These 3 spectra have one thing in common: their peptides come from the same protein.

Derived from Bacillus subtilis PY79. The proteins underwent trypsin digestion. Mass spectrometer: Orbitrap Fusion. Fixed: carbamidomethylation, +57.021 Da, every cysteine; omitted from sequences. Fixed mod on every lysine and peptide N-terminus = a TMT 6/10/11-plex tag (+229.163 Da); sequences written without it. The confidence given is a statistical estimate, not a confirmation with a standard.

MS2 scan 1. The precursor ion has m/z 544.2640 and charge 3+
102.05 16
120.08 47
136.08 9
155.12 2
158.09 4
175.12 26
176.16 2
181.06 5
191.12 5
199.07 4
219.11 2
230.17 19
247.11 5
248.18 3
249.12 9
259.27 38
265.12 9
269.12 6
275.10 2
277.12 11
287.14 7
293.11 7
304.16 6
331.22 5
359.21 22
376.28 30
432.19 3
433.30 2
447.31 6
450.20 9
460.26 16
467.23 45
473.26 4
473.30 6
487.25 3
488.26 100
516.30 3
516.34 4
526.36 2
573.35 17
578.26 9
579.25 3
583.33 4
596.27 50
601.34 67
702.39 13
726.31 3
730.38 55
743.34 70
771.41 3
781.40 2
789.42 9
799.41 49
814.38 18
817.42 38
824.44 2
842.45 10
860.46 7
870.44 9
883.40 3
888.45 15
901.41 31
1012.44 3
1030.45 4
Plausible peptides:
#1 EELESAFEYER | 0.99
Fragment ions: 102.05 = immonium E | 120.08 = immonium F | 136.08 = immonium Y | 158.09 = y(1)-NH3 | 175.12 = y(1) | 191.12 = AF-CO internal | 219.11 = AF internal | 230.17 = cleaved tag | 249.12 = FE-CO internal | 265.12 = EY-CO internal | 275.10 = EY-H2O internal | 277.12 = FE internal | 287.14 = y(2)-NH3 | 293.11 = EY internal | 304.16 = y(2) | 331.22 = a(1) | 359.21 = b(1) | 450.20 = y(3)-NH3 | 460.26 = a(2) | 467.23 = y(3) | 488.26 = b(2) | 573.35 = a(3) | 578.26 = y(4)-H2O | 583.33 = b(3)-H2O | 596.27 = y(4) | 601.34 = b(3) | 702.39 = a(4) | 726.31 = y(5)-NH3 | 730.38 = b(4) | 743.34 = y(5) | 789.42 = a(5) | 799.41 = b(5)-H2O | 814.38 = y(6) | 817.42 = b(5) | 860.46 = a(6) | 870.44 = b(6)-H2O | 883.40 = y(7)-H2O | 888.45 = b(6) | 901.41 = y(7) | 1012.44 = y(8)-H2O | 1030.45 = y(8)

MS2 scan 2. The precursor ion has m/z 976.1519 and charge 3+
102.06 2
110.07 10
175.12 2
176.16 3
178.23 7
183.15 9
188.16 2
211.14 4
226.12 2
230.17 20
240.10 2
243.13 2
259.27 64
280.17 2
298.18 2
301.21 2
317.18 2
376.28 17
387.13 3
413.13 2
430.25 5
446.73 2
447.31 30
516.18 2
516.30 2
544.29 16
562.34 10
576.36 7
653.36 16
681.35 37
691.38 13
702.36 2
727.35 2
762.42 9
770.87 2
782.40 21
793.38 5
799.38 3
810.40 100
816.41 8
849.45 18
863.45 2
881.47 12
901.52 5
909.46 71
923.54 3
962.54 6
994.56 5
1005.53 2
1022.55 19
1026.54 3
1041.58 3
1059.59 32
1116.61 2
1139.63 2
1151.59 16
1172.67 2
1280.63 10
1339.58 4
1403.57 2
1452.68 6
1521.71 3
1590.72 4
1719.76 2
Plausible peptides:
#1 AENHEVIEEGNSSELPLSAEDAK | 0.90
Fragment ions: 102.06 = immonium E | 110.07 = immonium H | 183.15 = LP-CO internal | 211.14 = LP internal | 230.17 = cleaved tag | 243.13 = IE internal | 280.17 = PLS-H2O internal | 298.18 = PLS internal | 301.21 = b(1) | 376.28 = y(1) | 430.25 = b(2) | 446.73 = b(6)-NH3(2+) | 447.31 = y(2) | 516.30 = a(3) | 544.29 = b(3) | 562.34 = y(3) | 653.36 = a(4) | 681.35 = b(4) | 691.38 = y(4) | 762.42 = y(5) | 782.40 = a(5) | 793.38 = b(5)-NH3 | 810.40 = b(5) | 849.45 = y(6) | 881.47 = a(6) | 909.46 = b(6) | 962.54 = y(7) | 994.56 = a(7) | 1005.53 = b(7)-NH3 | 1022.55 = b(7) | 1041.58 = y(8)-H2O | 1059.59 = y(8) | 1151.59 = b(8) | 1172.67 = y(9) | 1280.63 = b(9) | 1521.71 = b(12)-NH3

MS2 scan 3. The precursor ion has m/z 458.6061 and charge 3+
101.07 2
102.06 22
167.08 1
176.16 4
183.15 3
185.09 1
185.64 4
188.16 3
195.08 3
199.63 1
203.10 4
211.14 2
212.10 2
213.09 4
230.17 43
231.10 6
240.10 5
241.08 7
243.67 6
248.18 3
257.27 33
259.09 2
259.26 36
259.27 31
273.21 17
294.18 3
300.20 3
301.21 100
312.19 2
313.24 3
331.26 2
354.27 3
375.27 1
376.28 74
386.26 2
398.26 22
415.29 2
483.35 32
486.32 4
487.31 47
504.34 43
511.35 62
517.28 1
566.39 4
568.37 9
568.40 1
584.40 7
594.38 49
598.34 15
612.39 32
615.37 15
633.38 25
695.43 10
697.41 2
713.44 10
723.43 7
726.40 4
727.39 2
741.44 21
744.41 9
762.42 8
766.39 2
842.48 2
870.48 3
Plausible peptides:
#1 APLTEEQK | 0.99
Fragment ions: 101.07 = immonium Q | 102.06 = immonium E | 183.15 = PL-CO internal | 203.10 = TE-CO internal | 211.14 = PL internal | 213.09 = TE-H2O internal | 230.17 = cleaved tag | 231.10 = TE internal | 241.08 = EE-H2O internal | 259.09 = EE internal | 273.21 = a(1) | 294.18 = PLT-H2O internal | 301.21 = b(1) | 312.19 = PLT internal | 376.28 = y(1) | 398.26 = b(2) | 483.35 = a(3) | 486.32 = y(2)-H2O | 487.31 = y(2)-NH3 | 504.34 = y(2) | 511.35 = b(3) | 584.40 = a(4) | 594.38 = b(4)-H2O | 612.39 = b(4) | 615.37 = y(3)-H2O | 633.38 = y(3) | 713.44 = a(5) | 723.43 = b(5)-H2O | 741.44 = b(5) | 744.41 = y(4)-H2O | 762.42 = y(4) | 842.48 = a(6) | 870.48 = b(6)

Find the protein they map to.
Spore coat protein I (cotI, O34656).

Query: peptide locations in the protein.
AENHEVIEEGNSSELPLSAEDAK (6-28), APLTEEQK (300-307), EELESAFEYER (337-347).

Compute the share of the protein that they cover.
Covered residues: 42/357 (12%).